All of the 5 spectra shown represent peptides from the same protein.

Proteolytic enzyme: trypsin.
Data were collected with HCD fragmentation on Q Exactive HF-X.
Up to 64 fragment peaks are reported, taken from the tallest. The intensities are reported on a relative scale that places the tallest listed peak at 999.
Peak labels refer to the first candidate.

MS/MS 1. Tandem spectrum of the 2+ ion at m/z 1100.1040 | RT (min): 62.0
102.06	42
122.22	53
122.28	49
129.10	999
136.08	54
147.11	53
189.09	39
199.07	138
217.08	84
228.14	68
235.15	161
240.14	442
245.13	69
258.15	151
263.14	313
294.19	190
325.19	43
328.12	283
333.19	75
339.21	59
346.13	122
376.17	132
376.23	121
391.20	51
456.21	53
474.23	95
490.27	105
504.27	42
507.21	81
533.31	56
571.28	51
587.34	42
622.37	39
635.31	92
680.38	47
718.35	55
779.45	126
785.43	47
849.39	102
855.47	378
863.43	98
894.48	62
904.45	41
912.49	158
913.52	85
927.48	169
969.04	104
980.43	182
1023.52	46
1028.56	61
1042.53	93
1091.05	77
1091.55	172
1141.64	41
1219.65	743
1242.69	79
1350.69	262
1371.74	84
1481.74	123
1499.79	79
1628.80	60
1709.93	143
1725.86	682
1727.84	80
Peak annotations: 147.11 y1 +K, 294.19 y2 +F, 622.37 y5 +NTI, 785.43 y6 +Y, 913.52 y7 +K, 1028.56 y8 +D, 1141.64 y9 +L, 1242.69 y10 +T, 1371.74 y11 +E, 1499.79 y12 +Q, 1709.93 y14 +PI, 855.47 y14++, 912.49 y15++ +N, 969.04 y16++ +L, 263.14 b2 +VY, 376.23 b3 +L, 490.27 b4 +N, 129.10 y1-H2O, 245.13 b2-H2O, 235.15 a2, 325.19 internal LNP, 339.21 internal PIQ, 391.20 internal YLN, 102.06 imm E, 136.08 imm Y
Putative peptide: VYLNPIQETLDKYNTIFK
Reliability: 99%

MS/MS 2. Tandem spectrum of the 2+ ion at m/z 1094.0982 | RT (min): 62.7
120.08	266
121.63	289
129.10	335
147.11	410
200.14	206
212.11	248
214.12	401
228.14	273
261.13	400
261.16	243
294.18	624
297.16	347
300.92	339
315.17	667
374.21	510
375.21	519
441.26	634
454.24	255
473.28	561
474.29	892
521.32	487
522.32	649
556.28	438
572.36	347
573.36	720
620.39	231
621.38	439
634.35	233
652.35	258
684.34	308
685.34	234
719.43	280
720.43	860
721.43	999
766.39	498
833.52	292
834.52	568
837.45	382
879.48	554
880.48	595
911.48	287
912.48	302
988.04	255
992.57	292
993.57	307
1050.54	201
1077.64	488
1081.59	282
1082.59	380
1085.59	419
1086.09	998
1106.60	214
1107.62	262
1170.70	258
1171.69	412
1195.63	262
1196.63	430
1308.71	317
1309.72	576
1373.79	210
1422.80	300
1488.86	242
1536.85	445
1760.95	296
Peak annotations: 147.11 y1 +K, 294.18 y2 +F, 441.26 y3 +F, 556.28 y4 +D, 684.34 y5 +Q, 911.48 y7 +NL, 1081.59 y9 +GL, 1195.63 y10 +N, 1308.71 y11 +L, 880.48 y15++, 214.12 b2 +VN, 315.17 b3 +T, 652.35 b6 +ISH, 766.39 b7 +N, 879.48 b8 +I, 992.57 b9 +L, 1106.60 b10 +N, 129.10 y1-H2O, 297.16 b3-H2O, 634.35 b6-H2O, 1085.59 precursor-NH3++, 120.08 imm F, 912.48 y7 13C, 993.57 b9 13C, 1082.59 y9 13C, 1086.09 precursor-NH3++ 13C
Putative peptide: VNTISHNILNGLNLQDFFK
Reliability: 99%

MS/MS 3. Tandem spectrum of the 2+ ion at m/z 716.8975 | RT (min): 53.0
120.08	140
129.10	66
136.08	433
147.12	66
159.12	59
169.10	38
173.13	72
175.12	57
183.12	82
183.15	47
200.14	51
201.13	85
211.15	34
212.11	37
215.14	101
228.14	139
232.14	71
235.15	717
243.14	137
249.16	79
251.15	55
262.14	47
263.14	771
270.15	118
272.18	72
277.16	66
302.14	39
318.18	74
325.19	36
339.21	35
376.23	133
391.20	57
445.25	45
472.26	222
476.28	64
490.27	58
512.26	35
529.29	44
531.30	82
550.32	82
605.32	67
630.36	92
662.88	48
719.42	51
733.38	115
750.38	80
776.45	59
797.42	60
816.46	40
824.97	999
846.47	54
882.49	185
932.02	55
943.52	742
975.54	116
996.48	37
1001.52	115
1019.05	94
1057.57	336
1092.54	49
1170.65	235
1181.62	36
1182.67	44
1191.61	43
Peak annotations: 147.12 y1 +K, 262.14 y2 +D, 476.28 y4 +TL, 605.32 y5 +E, 733.38 y6 +Q, 846.47 y7 +I, 943.52 y8 +P, 472.26 y8++, 1057.57 y9 +N, 529.29 y9++, 1170.65 y10 +L, 263.14 b2 +VY, 376.23 b3 +L, 490.27 b4 +N, 129.10 y1-H2O, 235.15 a2, 183.15 internal PI-CO, 200.14 internal LN-CO, 211.15 internal PI, 212.11 internal NP, 215.14 internal TL, 228.14 internal LN, 249.16 internal YL-CO, 277.16 internal YL, 325.19 internal LNP, 339.21 internal PIQ, 391.20 internal YLN, 136.08 imm Y
Putative peptide: VYLNPIQETLDK
Reliability: 99%

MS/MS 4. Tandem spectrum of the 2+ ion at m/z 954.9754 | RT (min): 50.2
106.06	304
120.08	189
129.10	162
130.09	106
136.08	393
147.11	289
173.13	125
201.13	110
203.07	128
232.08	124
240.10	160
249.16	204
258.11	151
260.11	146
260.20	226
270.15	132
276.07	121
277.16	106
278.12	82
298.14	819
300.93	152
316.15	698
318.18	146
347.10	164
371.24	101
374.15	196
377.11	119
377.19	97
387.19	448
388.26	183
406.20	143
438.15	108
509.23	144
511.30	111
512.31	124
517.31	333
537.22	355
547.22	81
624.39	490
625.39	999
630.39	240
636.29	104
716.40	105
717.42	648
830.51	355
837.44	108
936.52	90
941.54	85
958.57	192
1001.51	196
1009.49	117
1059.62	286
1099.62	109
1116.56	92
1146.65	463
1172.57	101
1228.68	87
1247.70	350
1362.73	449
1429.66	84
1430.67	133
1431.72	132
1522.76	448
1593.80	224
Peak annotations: 147.11 y1 +K, 260.20 y2 +I, 388.26 y3 +Q, 517.31 y4 +E, 630.39 y5 +L, 717.42 y6 +S, 830.51 y7 +L, 958.57 y8 +Q, 1059.62 y9 +T, 1146.65 y10 +S, 1247.70 y11 +T, 1362.73 y12 +D, 1522.76 y13 +C[Carbamidomethyl], 1593.80 y14 +A, 203.07 b2 +DS, 316.15 b3 +I, 387.19 b4 +A, 547.22 b5 +C[Carbamidomethyl], 129.10 y1-H2O, 130.09 y1-NH3, 371.24 y3-NH3, 941.54 y8-NH3, 298.14 b3-H2O, 173.13 internal SI-CO, 201.13 internal SI, 232.08 internal AC[Carbamidomethyl], 240.10 internal EQ-H2O, 258.11 internal EQ, 276.07 internal C[Carbamidomethyl]D, 347.10 internal AC[Carbamidomethyl]D, 377.11 internal C[Carbamidomethyl]DT
Putative peptide: DSIAC[Carbamidomethyl]DTSTQLSLEQIK
Reliability: 99%

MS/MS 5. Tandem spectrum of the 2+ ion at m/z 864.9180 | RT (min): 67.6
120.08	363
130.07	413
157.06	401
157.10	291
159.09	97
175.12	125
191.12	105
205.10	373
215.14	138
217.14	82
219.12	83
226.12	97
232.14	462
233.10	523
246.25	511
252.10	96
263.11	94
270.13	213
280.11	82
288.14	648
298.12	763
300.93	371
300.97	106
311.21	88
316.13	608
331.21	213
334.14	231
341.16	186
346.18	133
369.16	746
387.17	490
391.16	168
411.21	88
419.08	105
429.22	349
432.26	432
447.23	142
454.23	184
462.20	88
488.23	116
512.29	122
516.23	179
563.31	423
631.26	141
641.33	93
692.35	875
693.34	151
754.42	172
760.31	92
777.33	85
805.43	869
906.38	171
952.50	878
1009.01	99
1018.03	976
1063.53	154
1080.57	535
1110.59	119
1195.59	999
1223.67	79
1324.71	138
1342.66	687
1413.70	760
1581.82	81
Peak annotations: 175.12 y1 +R, 232.14 y2 +G, 331.21 y3 +V, 432.26 y4 +T, 563.31 y5 +M, 692.35 y6 +E, 805.43 y7 +I, 952.50 y8 +F, 1080.57 y9 +Q, 1195.59 y10 +D, 1342.66 y11 +F, 1413.70 y12 +A, 316.13 b2 +EW, 387.17 b3 +A, 777.33 b6 +FDQ, 298.12 b2-H2O, 369.16 b3-H2O, 516.23 b4-H2O, 631.26 b5-H2O, 760.31 b6-NH3, 906.38 b7-H2O, 288.14 a2, 157.10 internal VG, 191.12 internal AF-CO, 205.10 internal MT-CO, 219.12 internal AF, 233.10 internal MT, 263.11 internal FD, 334.14 internal AFD, 391.16 internal FDQ, 462.20 internal AFDQ, 120.08 imm F, 159.09 imm W
Putative peptide: EWAFDQFIEMTVGR
Reliability: 99%

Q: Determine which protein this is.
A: Peptidoglycan binding domain protein (BN424_mp0035, A0A1Z5AWZ2, Carnobacterium maltaromaticum).

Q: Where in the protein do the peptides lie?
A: DSIACDTSTQLSLEQIK (28-44), EWAFDQFIEMTVGR (206-219), VNTISHNILNGLNLQDFFK (249-267), VYLNPIQETLDK (316-327), VYLNPIQETLDKYNTIFK (316-333).

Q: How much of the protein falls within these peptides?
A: The covered part amounts to 68 of 471 residues (14%).